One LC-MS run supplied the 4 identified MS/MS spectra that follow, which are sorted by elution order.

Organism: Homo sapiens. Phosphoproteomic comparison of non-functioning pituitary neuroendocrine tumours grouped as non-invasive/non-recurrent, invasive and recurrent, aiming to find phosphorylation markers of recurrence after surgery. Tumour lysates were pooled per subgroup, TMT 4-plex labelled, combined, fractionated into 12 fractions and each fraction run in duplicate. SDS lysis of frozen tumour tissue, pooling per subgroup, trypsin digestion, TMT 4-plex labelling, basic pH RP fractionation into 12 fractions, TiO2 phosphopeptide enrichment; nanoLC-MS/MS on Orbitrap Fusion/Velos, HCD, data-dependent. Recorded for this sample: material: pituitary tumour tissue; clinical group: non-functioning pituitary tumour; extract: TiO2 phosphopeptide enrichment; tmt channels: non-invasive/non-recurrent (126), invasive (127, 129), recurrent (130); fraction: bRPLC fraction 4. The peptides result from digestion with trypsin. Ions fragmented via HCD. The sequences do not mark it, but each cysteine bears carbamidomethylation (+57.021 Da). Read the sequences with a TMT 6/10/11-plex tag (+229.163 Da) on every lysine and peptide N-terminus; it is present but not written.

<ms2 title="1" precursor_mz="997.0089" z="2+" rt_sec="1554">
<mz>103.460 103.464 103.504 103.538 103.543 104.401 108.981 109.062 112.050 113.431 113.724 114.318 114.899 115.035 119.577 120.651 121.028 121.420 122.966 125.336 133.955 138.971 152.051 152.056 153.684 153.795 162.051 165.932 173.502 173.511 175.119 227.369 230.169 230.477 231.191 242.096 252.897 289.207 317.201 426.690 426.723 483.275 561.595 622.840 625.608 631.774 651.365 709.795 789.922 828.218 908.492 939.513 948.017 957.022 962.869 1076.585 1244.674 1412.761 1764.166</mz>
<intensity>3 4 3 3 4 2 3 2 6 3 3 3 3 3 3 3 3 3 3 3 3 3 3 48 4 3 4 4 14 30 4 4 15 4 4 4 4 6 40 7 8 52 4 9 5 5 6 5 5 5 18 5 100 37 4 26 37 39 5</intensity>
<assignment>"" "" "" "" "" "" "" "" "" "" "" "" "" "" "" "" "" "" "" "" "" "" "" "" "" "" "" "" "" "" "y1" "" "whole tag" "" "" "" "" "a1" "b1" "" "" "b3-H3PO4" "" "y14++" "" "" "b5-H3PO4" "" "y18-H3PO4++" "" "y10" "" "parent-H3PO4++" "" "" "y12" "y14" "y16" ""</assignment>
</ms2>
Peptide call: SPS(+79.97)PAPAPAPAAAAGPPTR
How sure: fairly confident, 90%
Mods: phosphorylation on S3
Matched intensity: 55%
Organism: Homo sapiens

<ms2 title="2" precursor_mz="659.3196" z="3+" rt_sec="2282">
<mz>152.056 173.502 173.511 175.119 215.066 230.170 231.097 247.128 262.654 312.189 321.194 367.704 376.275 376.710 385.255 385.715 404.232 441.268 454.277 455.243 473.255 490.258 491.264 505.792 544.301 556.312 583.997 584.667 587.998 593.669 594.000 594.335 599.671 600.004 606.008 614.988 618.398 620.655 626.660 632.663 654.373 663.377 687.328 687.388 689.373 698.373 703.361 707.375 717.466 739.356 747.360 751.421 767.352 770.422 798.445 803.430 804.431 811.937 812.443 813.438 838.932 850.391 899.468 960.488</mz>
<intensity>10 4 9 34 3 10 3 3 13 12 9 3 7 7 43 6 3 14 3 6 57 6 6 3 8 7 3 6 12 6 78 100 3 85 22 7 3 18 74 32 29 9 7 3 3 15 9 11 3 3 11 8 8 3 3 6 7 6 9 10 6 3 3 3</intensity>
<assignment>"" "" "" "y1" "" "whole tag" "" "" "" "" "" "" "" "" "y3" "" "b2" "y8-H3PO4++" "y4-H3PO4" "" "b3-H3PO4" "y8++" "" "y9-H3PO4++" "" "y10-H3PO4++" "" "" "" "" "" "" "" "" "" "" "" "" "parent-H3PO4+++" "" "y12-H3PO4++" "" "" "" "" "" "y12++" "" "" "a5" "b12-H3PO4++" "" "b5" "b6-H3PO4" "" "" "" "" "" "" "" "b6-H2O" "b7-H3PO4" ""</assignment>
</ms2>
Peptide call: SSS(+79.97)PVTELASRS(+79.97)PIR
How sure: fairly confident, 95%
Mods: phosphorylation on S3 and phosphorylation on S12
Matched intensity: 35%
Organism: Homo sapiens

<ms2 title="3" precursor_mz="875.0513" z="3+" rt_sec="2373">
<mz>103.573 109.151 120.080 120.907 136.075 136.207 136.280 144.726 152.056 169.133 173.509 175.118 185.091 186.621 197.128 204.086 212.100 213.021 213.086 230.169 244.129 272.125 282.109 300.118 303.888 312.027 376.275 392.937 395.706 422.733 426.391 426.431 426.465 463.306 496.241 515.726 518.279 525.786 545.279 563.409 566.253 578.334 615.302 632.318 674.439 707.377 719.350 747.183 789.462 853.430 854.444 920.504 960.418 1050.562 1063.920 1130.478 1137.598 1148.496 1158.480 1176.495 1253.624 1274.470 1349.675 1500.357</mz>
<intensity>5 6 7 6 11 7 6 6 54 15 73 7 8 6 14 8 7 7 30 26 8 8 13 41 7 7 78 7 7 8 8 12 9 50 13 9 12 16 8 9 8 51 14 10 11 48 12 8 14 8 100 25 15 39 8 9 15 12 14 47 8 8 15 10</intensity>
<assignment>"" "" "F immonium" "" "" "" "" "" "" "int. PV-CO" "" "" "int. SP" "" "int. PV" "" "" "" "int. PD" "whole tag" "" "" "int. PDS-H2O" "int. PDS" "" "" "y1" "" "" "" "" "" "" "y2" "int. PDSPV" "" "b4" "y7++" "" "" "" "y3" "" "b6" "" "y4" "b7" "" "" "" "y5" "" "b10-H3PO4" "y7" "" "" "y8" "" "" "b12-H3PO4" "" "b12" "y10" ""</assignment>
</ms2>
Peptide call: GSGSGGSGS(+79.97)DSEPDSPVFEDSK
How sure: fairly confident, 85%
Other possibilities: GSGSGGSGSDS(+79.97)EPDSPVFEDSK [doubtful, 5%]; GSGSGGS(+79.97)GSDSEPDSPVFEDSK [doubtful, 5%]
Same sequence; the site is what is uncertain.
Mods: phosphorylation on S9
Matched intensity: 60%
Organism: Homo sapiens

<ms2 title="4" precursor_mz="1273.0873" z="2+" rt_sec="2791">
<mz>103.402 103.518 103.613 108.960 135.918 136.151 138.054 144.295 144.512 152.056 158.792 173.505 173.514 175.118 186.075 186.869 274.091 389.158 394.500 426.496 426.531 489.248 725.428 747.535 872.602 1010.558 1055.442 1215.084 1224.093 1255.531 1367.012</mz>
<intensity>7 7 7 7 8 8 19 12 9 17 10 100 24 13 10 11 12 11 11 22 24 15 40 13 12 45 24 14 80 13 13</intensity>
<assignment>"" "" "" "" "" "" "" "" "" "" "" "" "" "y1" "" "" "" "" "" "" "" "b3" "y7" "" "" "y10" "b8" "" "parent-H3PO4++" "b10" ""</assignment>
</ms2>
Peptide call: GSDNSSYDEALS(+79.97)PTSPGPLSVR
How sure: fairly confident, 90%
Mods: phosphorylation on S12
Matched intensity: 37%
Organism: Homo sapiens